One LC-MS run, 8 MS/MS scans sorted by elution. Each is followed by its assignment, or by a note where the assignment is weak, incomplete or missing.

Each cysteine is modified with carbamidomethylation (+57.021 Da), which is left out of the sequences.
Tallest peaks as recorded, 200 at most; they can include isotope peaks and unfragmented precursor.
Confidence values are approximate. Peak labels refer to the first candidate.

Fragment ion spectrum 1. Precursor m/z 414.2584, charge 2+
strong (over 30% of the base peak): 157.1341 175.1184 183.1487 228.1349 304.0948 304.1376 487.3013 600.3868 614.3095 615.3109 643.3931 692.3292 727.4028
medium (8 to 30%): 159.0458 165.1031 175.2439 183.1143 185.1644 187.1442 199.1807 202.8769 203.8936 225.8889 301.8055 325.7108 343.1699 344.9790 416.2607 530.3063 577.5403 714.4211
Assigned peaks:
y1 +R	175.12
y3 +LQ	416.26
y4 +A	487.30
y5 +L	600.39
y6 +N	714.42
b2 +LN	228.13
First choice: LNLALQR (prob. 90%)
Modified residues: none
Formula: C36H66N12O10
Calculated monoisotopic mass: 826.5025 Da
Mass error: -0.3 ppm
From protein: Guanylate cyclase soluble subunit alpha-1 (GUCY1A1, P19687)
Neutral mass: 826.502 Da
Residues the ladder does not order: L5-Q6

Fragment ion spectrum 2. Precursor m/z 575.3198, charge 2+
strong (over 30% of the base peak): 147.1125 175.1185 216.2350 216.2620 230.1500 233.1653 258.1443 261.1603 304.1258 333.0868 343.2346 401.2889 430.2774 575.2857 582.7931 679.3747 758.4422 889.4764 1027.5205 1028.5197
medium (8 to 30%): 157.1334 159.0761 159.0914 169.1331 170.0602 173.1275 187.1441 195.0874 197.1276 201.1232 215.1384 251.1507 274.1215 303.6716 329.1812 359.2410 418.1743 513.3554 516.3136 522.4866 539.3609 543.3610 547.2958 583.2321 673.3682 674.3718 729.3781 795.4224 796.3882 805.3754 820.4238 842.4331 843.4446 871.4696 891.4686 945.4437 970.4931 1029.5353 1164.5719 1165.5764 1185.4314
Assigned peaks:
y1 +K	147.11
y3 +PV	343.23
y8	758.44
y9 +M	889.48
b2 +FL	261.16
y9-18	871.47
a2	233.17
First choice: FLMSGVTAPVK (prob. 70%) or anything else (prob. 30%)
Neutral mass: 1148.625 Da

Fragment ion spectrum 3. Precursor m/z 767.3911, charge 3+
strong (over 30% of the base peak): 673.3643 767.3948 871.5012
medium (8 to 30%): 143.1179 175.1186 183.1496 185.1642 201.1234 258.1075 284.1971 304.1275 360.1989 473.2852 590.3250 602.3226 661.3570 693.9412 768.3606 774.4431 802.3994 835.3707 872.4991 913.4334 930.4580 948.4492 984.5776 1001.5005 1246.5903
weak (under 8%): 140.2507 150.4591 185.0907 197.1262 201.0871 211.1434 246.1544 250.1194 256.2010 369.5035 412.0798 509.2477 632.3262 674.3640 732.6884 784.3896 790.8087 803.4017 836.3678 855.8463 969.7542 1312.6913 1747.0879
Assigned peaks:
y1 +R	175.12
y5	590.33
y6 +A	661.36
y7 +L	774.44
y8 +P	871.50
y9 +L	984.58
b3-18	258.11
precursor^3	767.39
y8+i	872.50
First choice: SSTFNSQEAHNILPLASSQIR (prob. 90%)
Modified residues: none
Formula: C98H158N30O34
Calculated monoisotopic mass: 2299.1557 Da
Mass error: -1.8 ppm
From protein: Conserved oligomeric Golgi complex subunit 1 (COG1, E1BK29)
Neutral mass: 2299.151 Da
Residues the ladder does not order: S1-I12, S17-I20

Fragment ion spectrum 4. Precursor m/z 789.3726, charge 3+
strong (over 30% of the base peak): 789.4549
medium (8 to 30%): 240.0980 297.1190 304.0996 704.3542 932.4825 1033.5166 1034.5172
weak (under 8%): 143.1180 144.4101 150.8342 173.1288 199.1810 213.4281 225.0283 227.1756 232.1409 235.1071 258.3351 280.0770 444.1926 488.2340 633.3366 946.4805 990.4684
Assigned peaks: none
First choice: unknown
Neutral mass: 2365.096 Da

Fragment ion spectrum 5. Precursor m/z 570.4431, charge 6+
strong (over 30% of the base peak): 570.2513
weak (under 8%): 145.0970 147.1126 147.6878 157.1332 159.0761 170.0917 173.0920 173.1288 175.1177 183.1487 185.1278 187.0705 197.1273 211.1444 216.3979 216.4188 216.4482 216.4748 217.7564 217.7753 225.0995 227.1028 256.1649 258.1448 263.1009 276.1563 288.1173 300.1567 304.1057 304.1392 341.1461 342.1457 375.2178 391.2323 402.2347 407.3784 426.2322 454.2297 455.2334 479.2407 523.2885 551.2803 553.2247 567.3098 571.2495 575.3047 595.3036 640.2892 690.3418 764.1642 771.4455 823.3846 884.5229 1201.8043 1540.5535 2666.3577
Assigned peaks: none
First choice: no reliable match
Neutral mass: 3416.615 Da

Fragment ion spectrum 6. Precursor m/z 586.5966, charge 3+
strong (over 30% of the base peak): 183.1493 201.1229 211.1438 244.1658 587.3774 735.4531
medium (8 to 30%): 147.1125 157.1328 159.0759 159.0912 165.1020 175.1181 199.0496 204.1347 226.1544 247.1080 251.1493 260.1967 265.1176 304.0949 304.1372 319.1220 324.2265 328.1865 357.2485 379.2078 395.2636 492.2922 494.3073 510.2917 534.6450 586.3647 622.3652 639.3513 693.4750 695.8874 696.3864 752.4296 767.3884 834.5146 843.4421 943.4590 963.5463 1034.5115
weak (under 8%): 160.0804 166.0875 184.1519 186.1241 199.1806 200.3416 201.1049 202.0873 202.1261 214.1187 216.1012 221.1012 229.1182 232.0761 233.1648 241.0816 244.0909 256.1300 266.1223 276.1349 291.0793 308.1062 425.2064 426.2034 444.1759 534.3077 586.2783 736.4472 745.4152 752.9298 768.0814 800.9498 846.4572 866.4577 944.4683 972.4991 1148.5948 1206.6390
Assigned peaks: none
First choice: unknown
Neutral mass: 1756.768 Da

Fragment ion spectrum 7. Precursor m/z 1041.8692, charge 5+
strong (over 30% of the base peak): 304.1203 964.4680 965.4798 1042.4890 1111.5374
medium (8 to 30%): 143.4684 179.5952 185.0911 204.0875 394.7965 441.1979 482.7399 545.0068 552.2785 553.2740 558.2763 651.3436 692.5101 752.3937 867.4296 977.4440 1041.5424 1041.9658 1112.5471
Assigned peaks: none
First choice: unassigned
Neutral mass: 5204.310 Da

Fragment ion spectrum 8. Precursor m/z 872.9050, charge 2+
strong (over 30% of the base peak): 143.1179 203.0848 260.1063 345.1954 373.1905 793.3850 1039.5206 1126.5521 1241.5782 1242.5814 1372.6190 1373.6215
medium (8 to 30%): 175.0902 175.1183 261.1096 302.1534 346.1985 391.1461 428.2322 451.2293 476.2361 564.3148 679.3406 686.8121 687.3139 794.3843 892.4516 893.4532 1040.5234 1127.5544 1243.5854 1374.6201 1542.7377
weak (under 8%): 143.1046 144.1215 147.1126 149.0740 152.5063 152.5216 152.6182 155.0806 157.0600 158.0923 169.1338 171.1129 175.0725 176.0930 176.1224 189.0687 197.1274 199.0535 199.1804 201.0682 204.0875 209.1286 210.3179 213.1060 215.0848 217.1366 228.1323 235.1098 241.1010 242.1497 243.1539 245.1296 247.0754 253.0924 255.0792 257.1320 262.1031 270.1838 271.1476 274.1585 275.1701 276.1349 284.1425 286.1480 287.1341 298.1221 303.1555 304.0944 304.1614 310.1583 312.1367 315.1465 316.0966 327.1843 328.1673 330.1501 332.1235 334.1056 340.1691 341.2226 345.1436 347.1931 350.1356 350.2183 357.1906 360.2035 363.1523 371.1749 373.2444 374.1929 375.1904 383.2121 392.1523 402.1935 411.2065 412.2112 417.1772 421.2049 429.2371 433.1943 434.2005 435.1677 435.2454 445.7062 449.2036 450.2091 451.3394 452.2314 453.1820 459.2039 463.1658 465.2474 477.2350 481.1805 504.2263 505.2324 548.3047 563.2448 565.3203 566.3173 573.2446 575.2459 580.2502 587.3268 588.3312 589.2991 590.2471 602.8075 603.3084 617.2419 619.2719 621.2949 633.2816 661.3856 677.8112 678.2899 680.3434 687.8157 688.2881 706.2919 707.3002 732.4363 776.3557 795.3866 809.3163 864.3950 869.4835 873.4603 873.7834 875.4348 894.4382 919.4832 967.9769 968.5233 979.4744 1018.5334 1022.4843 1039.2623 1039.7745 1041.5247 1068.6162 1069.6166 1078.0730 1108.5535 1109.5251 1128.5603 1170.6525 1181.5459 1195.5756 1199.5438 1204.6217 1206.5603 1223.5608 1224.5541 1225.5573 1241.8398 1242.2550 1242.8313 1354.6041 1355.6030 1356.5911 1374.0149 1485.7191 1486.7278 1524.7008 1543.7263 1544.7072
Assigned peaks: none
First choice: no reliable match
Neutral mass: 1743.795 Da

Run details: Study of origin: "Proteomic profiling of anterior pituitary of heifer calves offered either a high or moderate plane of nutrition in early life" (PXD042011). Sample species: Bos taurus. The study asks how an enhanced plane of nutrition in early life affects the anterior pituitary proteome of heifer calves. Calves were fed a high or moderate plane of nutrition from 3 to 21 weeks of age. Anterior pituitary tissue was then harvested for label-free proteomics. Conditions of this sample: material: anterior pituitary; time: 21 weeks of age. Cleaved with trypsin. The mass spectrometer used was Q Exactive HF, with HCD as the fragmentation method.